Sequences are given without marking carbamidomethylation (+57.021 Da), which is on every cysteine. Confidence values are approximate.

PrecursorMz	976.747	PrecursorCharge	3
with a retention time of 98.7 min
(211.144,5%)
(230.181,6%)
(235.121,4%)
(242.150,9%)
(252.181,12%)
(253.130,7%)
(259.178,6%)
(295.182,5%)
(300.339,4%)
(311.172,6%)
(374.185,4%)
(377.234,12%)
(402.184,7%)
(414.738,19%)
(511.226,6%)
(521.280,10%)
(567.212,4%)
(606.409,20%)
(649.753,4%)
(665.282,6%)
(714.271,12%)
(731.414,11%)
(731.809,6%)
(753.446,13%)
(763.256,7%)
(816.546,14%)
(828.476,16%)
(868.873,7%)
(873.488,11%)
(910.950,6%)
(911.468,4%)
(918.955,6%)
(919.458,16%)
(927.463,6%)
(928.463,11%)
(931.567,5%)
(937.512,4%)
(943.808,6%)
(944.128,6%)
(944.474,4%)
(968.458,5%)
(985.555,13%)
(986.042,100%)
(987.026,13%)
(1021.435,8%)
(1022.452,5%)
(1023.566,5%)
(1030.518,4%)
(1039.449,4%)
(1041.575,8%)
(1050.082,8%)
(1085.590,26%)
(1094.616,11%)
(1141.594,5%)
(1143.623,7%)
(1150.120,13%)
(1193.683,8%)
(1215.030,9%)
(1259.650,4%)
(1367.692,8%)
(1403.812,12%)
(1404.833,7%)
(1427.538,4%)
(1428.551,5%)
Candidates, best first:
  AGLCPDEDDM[Oxidation]EGDS[Phospho]FFDDPIPK[Label:2H(4)]PEK[Label:2H(4)] | probable
Modified residues: oxidation on M10, phosphorylation on S14, a SILAC label on K22 and a SILAC label on K25
Bonds covered: 7 of 24
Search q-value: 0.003
From protein: Centrosomal protein 43 (CEP43, O95684)
Protein positions: 241-265
Measured neutral mass: 2927.219 Da
Order taken from the database: A1-L3, P5-F15, F16-D17, P19-I20, P21-K22, P23-K25
Fragment annotation: 242.150 b3, 374.185 a4, 377.234 y3, 402.184 b4, 606.409 y5, 816.546 y7, 931.567 y8, 1193.683 y10, 1215.030 y21-H3PO4^2+

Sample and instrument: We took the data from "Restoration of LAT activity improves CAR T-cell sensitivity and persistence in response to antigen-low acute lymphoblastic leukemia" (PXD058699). The sample material stems from Homo sapiens. Sample details: strain: Jurkat (CD22BBz CAR clone) co-incubated with NALM6; material: cells; time: 15 min co-incubation; extract: phosphopeptides (TiO2 and Fe-NTA enrichment); fraction: high pH fraction 11. Digested with trypsin. Instrument = Q Exactive HF-X; fragmentation = HCD.